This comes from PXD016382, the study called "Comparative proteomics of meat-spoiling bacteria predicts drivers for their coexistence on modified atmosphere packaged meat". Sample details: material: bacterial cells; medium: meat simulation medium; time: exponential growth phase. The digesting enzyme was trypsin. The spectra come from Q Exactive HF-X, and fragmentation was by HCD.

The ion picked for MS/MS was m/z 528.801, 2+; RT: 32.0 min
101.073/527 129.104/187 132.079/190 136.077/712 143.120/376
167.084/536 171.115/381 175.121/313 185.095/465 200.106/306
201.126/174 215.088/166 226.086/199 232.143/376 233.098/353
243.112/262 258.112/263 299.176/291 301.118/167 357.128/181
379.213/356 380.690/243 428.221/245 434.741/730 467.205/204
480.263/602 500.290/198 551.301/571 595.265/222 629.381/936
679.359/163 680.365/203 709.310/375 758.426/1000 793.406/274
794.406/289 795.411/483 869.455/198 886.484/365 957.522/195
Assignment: VAQEVGANLR
Confidence: near certain
Modified residues: none | Chemical formula: C44H77N15O15 | Calculated mass: 1055.5724 Da | Bonds covered: 5 of 9 | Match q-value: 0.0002 | Neutral mass: 1055.587 Da | Stretches of unproven order: V5-L9
Assignments:
ion	m/z
imm(Q)	101.073
a2+	143.120
b2+	171.115
y1+	175.121
int(GAN)	243.112
b3+	299.176
b4+	428.221
y8-H2O++	434.741
y6+	629.381
y7+	758.426
y8-NH3+	869.455
y8+	886.484
y9+	957.522
Apparently also in the isolation window: EMNQATFGR (2+, m/z 527.25): y2+ 232.143, y3+ 379.213, y4+ 480.263, y5+ 551.301, y6+ 679.359, y7+ 793.406